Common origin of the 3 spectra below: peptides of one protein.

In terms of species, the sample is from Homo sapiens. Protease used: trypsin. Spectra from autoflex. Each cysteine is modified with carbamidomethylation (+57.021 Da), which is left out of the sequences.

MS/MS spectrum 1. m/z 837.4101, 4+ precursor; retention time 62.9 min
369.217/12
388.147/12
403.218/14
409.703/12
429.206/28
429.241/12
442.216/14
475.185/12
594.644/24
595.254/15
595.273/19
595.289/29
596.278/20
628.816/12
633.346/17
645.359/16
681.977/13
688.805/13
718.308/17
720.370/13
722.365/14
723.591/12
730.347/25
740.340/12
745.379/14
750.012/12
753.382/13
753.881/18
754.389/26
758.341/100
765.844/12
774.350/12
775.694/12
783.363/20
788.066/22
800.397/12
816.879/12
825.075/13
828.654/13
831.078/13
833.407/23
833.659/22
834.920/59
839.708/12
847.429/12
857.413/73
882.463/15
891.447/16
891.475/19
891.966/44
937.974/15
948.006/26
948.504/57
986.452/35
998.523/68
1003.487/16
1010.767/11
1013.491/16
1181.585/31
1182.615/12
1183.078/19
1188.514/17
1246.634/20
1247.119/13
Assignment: HTLDQYVESDYTLLYLHHGLTSDNKPSLS, almost certain, 99%
Fragment assignments:
- y4, 403.218
- b7^2, 429.206
- y16^3, 594.644
- b5, 595.289
- y6, 645.359
- b12-17^2, 718.308
- y19^3, 720.370
- a6, 730.347
- b6-18, 740.340
- y14^2, 753.382
- y14^2 M+1, 753.881
- y14^2 M+2, 754.389
- b6, 758.341
- b13-18^2, 774.350
- b13^2, 783.363
- b20^3, 800.397
- y15^2, 834.920
- y8, 847.429
- b7, 857.413
- y16-18^2, 882.463
- y16^2, 891.475
- y17^2, 948.006
- y17^2 M+1, 948.504
- b8, 986.452
- y18^2, 998.523
- b10, 1188.514

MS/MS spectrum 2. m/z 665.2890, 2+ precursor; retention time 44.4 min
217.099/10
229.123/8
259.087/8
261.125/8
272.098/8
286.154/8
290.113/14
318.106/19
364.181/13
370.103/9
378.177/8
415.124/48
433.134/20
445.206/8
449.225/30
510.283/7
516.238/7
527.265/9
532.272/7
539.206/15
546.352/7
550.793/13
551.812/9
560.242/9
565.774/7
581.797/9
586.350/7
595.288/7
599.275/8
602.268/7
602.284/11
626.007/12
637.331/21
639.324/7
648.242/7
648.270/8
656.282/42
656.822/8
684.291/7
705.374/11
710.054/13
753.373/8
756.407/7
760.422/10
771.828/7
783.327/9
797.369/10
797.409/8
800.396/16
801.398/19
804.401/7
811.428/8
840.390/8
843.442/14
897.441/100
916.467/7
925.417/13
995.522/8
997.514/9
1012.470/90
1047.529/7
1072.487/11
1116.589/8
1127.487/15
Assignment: W[Oxidation]DDPYYDIAR, highly likely, 90%
Fragment assignments:
- a2, 290.113
- b2, 318.106
- b3-18, 415.124
- b3, 433.134
- y7^2, 449.225
- y5, 637.331
- precursor-18^2, 656.282
- y6, 800.396
- y7, 897.441
- y8, 1012.470
- y9, 1127.487

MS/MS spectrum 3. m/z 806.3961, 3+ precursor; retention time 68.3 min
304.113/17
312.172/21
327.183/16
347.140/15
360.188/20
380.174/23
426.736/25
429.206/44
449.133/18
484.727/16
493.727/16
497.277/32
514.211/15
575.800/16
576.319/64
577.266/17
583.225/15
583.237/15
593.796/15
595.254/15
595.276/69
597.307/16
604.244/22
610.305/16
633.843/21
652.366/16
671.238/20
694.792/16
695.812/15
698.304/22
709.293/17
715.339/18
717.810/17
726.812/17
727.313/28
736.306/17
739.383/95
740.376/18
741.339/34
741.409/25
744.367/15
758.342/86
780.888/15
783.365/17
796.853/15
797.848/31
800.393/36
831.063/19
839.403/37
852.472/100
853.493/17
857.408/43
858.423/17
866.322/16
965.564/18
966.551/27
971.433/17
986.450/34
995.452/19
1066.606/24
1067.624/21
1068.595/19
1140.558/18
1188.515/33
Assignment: HTLDQYVESDYTLLYLHHGL, almost certain, 99%
Fragment assignments:
- y7^2, 426.736
- b7^2, 429.206
- b8-18^2, 484.727
- b8^2, 493.727
- y5, 576.319
- b5-18, 577.266
- b5, 595.276
- b12-18^2, 717.810
- b12^2, 726.812
- b12^2 M+1, 727.313
- y6, 739.383
- b6, 758.342
- y13^2, 780.888
- b13^2, 783.365
- precursor-18^3, 800.393
- b7-18, 839.403
- y7, 852.472
- b7, 857.408
- y8, 965.564
- b8, 986.450
- y9, 1066.606
- y19^2, 1140.558
- b10, 1188.515

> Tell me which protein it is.
Rho GTPase-activating protein 1 (ARHGAP1, Q07960).

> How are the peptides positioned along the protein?
WDDPYYDIAR (60-69), HTLDQYVESDYTLLYLHHGL (110-129), HTLDQYVESDYTLLYLHHGLTSDNKPSLS (110-138).

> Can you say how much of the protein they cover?
Coverage = 39/439 residues = 9%.